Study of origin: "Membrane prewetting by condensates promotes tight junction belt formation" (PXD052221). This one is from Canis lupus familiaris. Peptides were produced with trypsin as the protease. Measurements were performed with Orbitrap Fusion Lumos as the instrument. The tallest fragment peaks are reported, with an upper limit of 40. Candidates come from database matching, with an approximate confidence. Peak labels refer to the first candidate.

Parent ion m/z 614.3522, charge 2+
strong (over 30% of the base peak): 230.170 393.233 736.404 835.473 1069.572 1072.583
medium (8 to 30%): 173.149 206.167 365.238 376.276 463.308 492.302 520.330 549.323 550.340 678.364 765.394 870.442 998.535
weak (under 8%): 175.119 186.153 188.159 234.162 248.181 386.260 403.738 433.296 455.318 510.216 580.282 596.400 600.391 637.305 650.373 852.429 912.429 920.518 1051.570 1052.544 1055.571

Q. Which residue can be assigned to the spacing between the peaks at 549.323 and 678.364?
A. The gap is 129.041, which matches glutamate (E), residue mass 129.043.

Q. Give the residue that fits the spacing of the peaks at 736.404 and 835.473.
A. It works out to 99.069, which fits valine (V) (residue mass 99.068).

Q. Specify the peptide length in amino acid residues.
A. Residue count: 7.

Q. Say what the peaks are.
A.
230.170 → intact tag
393.233 → b1+
736.404 → y5+
835.473 → y6+
550.340 → y3+
365.238 → a1+
376.276 → y1+
678.364 → b4+
492.302 → b2+
463.308 → y2+
549.323 → b3+
765.394 → b5+
650.373 → a4+
852.429 → b6+

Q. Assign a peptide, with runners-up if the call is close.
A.
1) [TMT6plex]-YVGESSK[TMT6plex] (firm, 99%)